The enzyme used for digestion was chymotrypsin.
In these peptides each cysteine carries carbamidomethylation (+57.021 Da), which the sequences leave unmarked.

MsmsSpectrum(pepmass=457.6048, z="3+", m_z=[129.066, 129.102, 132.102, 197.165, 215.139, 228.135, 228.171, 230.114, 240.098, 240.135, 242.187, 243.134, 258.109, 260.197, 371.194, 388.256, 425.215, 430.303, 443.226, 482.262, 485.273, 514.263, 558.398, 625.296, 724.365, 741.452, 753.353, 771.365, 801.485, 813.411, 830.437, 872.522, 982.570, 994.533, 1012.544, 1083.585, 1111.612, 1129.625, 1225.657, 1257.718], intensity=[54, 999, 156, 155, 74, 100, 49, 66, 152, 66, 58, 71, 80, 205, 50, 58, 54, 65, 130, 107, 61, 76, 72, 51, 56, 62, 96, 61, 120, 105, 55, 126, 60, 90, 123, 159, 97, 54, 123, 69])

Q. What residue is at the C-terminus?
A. L/I, that is, leucine or isoleucine.

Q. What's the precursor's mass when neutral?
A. Neutral mass: 1369.793 Da; formula: (m/z − 1.00728) × 3.

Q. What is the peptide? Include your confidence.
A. KIEQAGGEKAVKL (prob. 0.99)

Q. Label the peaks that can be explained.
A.
132.102 → y1+
260.197 → y2+
430.303 → y4+
558.398 → y5+
801.485 → y8+
872.522 → y9+
1129.625 → y11+
242.187 → b2+
813.411 → b8+
1012.544 → b10+
1111.612 → b11+
982.570 → y10-H2O+
482.262 → b4-NH3+
994.533 → b10-H2O+
371.194 → internal IEQ